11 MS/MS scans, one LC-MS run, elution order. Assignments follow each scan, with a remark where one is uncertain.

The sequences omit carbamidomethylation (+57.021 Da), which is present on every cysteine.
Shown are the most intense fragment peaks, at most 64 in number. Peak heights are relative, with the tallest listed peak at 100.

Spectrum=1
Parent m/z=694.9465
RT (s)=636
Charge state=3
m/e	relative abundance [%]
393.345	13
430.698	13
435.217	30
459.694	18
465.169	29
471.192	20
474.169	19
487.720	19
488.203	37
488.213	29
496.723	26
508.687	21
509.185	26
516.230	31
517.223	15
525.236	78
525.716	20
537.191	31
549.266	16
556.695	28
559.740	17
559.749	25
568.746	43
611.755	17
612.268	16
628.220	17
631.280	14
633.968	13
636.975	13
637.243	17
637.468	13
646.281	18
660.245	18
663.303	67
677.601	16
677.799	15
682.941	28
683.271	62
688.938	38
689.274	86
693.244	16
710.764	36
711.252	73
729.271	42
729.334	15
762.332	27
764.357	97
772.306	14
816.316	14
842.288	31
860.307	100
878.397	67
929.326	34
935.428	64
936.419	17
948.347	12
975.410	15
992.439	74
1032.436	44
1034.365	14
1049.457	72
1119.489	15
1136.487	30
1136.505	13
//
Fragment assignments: y8-18^2 at 430.698 | y4 at 435.217 | y9-17^2 at 459.694 | b9-18^2 at 465.169 | b9^2 at 474.169 | y10-18^2 at 487.720 | y10-17^2 at 488.213 | y10^2 at 496.723 | b10-18^2 at 508.687 | b10-18^2 isotope at 509.185 | y11-18^2 at 516.230 | y11^2 at 525.236 | b12-98^2 at 525.716 | b11-18^2 at 537.191 | y5 at 549.266 | y12-18^2 at 559.749 | y12^2 at 568.746 | y13^2 at 612.268 | b6 at 628.220 | b7-98 at 631.280 | y6-17 at 646.281 | b14^2 at 660.245 | y6 at 663.303 | y14^2 at 677.799 | parent-18^3 at 688.938 | parent-17^3 at 689.274 | b15^2 at 710.764 | b7-18 at 711.252 | b7 at 729.271 | b8-98 at 762.332 | y7 at 764.357 | b8-18 at 842.288 | b8 at 860.307 | y8 at 878.397 | b9-18 at 929.326 | y9 at 935.428 | y10-17 at 975.410 | y10 at 992.439 | y11-17 at 1032.436 | b10 at 1034.365 | y11 at 1049.457 | y12 at 1136.487
Likeliest peptide: KMS(+79.97)GGSTMSSGGGNTNNSNSK
How sure: 0.80
Next best: KMSGGS(+79.97)TMSSGGGNTNNSNSK - 0.15

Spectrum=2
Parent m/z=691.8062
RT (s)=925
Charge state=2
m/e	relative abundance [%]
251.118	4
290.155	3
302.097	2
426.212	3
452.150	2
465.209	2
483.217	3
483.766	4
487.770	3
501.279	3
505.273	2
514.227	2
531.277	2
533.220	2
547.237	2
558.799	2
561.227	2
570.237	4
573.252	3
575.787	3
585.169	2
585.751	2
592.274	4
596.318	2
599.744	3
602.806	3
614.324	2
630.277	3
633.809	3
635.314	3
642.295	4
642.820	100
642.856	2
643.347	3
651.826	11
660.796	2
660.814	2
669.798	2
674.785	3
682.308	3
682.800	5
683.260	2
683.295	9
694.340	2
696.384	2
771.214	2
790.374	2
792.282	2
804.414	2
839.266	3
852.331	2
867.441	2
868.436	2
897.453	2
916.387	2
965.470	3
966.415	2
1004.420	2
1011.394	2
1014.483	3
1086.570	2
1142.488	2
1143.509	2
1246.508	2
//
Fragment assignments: b3 at 302.097 | b8^2 at 483.217 | y6-98 at 614.324 | parent-98^2 at 642.820 | parent-18^2 at 682.800 | parent-17^2 at 683.295 | b7 at 852.331 | b8-98 at 867.441
Likeliest peptide: GEDVNRT(+79.97)LEGGR
How sure: 0.90
Next best: none found
Theoretical neutral mass: 1381.5987 Da | Explained intensity: 46% | Bond coverage: 3 of 11

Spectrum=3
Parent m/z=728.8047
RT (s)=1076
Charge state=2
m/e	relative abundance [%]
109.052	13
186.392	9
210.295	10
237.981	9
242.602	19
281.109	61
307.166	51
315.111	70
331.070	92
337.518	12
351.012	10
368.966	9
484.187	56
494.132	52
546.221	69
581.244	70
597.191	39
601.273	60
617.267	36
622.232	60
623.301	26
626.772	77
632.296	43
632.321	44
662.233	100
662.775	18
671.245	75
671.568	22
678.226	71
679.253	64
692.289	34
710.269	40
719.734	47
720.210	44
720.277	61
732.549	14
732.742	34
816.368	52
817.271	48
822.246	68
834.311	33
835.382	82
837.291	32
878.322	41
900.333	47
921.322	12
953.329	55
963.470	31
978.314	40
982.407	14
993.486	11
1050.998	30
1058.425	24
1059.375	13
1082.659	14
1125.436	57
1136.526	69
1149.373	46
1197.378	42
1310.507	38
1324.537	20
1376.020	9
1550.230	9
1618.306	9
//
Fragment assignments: b2 at 331.070 | b3 at 494.132 | b4 at 622.232 | y5 at 623.301 | b6-17 at 817.271 | b6 at 834.311 | y7 at 835.382 | b7 at 921.322 | y8 at 963.470 | b10 at 1310.507
Likeliest peptide: SY(+79.97)YKPDSPEYK
How sure: 0.95
Next best: none found
Theoretical neutral mass: 1455.5959 Da | Explained intensity: 18% | Bond coverage: 6 of 10

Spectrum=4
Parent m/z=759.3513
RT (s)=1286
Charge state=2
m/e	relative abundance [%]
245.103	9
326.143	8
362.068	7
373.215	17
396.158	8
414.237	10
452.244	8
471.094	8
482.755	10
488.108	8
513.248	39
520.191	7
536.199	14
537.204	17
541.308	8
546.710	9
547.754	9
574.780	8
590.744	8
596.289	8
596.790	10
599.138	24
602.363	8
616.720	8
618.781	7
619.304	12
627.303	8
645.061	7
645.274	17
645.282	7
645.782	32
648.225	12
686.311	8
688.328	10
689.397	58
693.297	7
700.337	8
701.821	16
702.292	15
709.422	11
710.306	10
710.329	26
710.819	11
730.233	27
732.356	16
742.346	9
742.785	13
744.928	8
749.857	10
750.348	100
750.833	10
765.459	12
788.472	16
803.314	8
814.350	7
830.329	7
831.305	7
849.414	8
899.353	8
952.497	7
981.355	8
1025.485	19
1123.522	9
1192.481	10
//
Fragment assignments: y3 at 373.215 | internal-STKP at 414.237 | b3 at 488.108 | b4-18 at 599.138 | y5 at 602.363 | y11-17^2 at 686.311 | y6 at 689.397 | b5 at 730.233 | parent-18^2 at 750.348 | parent-17^2 at 750.833 | y7 at 788.472
Likeliest peptide: EDY(+79.97)ELVSTKPTR
How sure: 0.90
Next best: none found
Theoretical neutral mass: 1516.6811 Da | Explained intensity: 33% | Bond coverage: 5 of 11

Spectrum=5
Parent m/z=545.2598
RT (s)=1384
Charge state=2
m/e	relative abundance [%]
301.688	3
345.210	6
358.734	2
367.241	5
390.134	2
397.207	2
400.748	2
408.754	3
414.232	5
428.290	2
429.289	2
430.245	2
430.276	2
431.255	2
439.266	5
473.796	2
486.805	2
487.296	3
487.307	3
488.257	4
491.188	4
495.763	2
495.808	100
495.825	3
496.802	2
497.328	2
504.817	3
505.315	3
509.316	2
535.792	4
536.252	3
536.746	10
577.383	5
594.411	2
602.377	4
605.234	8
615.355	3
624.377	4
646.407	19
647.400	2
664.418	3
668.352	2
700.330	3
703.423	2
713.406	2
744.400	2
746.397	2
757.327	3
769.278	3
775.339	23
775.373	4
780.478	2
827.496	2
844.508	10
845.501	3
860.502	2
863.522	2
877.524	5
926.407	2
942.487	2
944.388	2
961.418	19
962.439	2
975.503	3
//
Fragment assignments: y3 at 491.188 | parent-18^2 at 536.252 | parent-17^2 at 536.746 | y4 at 605.234 | y6-18 at 757.327 | y6 at 775.339 | y7-17 at 944.388 | y7 at 961.418
Likeliest peptide: KWGINTY(+79.97)K
How sure: 0.95
Next best: none found
Theoretical neutral mass: 1088.5056 Da | Explained intensity: 21% | Bond coverage: 4 of 7

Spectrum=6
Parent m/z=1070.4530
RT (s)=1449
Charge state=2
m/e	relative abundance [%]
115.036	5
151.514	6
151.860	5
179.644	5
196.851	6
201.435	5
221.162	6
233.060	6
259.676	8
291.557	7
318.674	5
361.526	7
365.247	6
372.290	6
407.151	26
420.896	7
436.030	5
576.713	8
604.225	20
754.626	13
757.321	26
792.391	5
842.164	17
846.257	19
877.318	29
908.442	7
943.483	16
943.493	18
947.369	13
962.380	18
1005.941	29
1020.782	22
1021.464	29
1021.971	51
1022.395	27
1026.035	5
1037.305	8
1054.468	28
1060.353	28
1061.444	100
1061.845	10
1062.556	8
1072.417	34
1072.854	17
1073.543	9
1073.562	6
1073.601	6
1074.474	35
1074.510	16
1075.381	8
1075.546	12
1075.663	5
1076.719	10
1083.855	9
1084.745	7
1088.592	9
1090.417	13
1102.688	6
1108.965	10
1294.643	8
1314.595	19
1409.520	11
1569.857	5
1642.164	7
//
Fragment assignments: b6 at 846.257 | b15^2 at 877.318 | y9 at 943.483 | b8-98 at 962.380 | y17^2 at 1005.941 | parent-98^2 at 1021.464 | parent-98^2 isotope at 1021.971 | b8 at 1060.353 | parent-18^2 at 1061.444 | y12 at 1294.643
Likeliest peptide: ES(+79.97)RDYDVDHPGEADSVLR
How sure: 0.65
Next best: ESRDY(+79.97)DVDHPGEADSVLR - 0.25

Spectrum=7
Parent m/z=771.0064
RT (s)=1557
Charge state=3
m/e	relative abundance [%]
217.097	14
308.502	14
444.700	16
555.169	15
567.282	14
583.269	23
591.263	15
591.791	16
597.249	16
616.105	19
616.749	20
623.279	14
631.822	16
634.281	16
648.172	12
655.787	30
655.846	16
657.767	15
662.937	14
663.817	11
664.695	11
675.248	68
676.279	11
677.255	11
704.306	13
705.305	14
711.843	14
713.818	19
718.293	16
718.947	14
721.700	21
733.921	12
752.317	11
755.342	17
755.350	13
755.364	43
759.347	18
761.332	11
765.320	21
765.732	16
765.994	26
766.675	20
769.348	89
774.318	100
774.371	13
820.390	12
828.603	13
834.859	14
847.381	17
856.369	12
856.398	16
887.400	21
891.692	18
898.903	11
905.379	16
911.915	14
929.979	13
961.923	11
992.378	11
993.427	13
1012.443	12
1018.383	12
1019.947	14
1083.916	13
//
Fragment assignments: b10^2 at 591.263 | b11^2 at 655.787 | y5 at 675.248 | b13^2 at 769.348 | y6 at 774.318 | y7 at 887.400
Likeliest peptide: YLTEHPDPNNENIVGY(+79.97)NNK
How sure: 0.90
Next best: none found
Theoretical neutral mass: 2309.9954 Da | Explained intensity: 27% | Bond coverage: 5 of 18

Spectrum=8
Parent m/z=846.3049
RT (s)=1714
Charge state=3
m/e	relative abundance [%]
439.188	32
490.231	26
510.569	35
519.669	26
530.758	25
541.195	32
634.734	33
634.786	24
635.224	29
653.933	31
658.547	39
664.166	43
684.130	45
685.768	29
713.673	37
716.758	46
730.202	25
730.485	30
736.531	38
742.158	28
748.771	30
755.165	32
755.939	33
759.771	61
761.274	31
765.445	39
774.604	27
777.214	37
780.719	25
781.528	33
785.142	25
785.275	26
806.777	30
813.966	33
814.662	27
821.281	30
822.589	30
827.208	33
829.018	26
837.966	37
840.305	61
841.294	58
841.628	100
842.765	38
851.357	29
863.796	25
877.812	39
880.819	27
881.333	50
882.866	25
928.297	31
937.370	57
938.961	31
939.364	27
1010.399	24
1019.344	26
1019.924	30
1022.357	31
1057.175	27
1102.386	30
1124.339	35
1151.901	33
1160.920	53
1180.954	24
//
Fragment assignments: y6 at 490.231 | b5 at 664.166 | y15^2 at 759.771 | parent-18^3 at 840.305 | y17^2 at 880.819 | y18^2 at 937.370 | b8 at 1019.344 | y20^2 at 1102.386
Likeliest peptide: SMDSY(+79.97)LNQSY(+79.97)GMDNHSGGGGGSR
How sure: 0.50
Next best: SMDSY(+79.97)LNQSYGMDNHS(+79.97)GGGGGSR - 0.05

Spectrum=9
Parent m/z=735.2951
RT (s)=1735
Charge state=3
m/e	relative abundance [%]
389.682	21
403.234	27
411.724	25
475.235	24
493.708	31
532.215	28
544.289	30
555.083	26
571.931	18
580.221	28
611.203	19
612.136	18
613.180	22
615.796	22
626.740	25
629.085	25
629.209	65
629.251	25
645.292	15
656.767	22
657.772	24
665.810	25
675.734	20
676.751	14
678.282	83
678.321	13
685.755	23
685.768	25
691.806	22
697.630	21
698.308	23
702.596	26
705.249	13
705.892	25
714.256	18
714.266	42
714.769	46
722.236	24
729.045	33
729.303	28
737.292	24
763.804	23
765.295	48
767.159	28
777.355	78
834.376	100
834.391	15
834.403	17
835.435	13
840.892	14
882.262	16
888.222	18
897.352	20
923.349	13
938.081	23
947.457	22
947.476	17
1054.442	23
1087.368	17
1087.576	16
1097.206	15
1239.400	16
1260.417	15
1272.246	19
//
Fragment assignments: b10-98^2 at 580.221 | b10^2 at 629.209 | y11-17^2 at 645.292 | b11-18^2 at 676.751 | y5 at 678.282 | b11^2 at 685.755 | b12-18^2 at 705.249 | b12^2 at 714.266 | b12^2 isotope at 714.769 | parent-18^3 at 729.303 | b13^2 at 763.804 | y6 at 777.355 | y7 at 834.376 | y8 at 947.457 | b10-18 at 1239.400
Likeliest peptide: S(+79.97)DNEDKEETELGVMEDQR
How sure: 0.50
Next best: SDNEDKEET(+79.97)ELGVMEDQR - 0.05

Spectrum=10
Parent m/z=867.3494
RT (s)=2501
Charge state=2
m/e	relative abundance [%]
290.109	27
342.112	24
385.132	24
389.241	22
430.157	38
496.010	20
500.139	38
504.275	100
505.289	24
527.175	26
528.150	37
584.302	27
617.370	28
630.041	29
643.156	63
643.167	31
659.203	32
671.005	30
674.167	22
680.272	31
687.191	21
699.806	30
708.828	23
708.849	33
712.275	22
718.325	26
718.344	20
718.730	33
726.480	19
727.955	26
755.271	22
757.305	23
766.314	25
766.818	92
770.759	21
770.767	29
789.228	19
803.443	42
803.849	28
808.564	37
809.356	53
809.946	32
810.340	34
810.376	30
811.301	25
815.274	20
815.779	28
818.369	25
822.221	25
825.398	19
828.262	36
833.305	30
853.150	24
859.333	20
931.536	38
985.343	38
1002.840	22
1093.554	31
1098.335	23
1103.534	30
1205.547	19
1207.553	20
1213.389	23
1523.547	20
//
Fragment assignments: b5-98 at 430.157 | y4 at 504.275 | y5 at 617.370 | b6 at 643.156 | y12-18^2 at 757.305 | y12^2 at 766.314 | y6 at 803.443 | parent-98^2 at 818.369 | b10-17 at 1213.389
Likeliest peptide: SDSS(+79.97)ADCQWLDTLR
How sure: 0.65
Next best: SDS(+79.97)SADCQWLDTLR - 0.15; S(+79.97)DSSADCQWLDTLR - 0.10

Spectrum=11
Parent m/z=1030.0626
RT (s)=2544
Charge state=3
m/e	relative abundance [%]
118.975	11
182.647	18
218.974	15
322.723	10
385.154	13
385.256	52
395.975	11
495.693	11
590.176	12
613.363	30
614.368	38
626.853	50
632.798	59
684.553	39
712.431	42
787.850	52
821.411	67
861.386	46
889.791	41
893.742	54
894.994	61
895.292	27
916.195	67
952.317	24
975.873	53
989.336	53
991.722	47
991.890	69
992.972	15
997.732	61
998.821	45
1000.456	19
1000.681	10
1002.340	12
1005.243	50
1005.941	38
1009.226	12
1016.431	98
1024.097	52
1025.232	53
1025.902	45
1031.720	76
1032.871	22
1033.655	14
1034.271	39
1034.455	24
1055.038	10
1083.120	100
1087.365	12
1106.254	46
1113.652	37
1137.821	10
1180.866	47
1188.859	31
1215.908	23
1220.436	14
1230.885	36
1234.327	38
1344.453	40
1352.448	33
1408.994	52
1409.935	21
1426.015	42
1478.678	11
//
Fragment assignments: y3 at 385.256 | y5 at 613.363 | y11^2 at 632.798 | y6 at 712.431 | y14-17^2 at 787.850 | b8 at 895.292 | b9 at 952.317 | b22^2 at 1188.859 | b25^2 at 1352.448 | b26^2 at 1408.994
Likeliest peptide: HS(+79.97)TSGTDEGEDGDEPDDGS(+79.97)NDVVDLLPR
How sure: 0.25
Next best: HSTS(+79.97)GTDEGEDGDEPDDGS(+79.97)NDVVDLLPR - 0.20; HSTSGT(+79.97)DEGEDGDEPDDGS(+79.97)NDVVDLLPR - 0.10; HST(+79.97)SGTDEGEDGDEPDDGS(+79.97)NDVVDLLPR - 0.10

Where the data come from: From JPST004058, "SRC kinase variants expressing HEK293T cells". Source species: Homo sapiens. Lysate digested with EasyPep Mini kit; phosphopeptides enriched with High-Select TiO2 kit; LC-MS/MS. Conditions of this sample: strain: HEK293T; material: cell lysate; extract: TiO2 phosphopeptide enrichment. Proteins were cut into peptides with trypsin.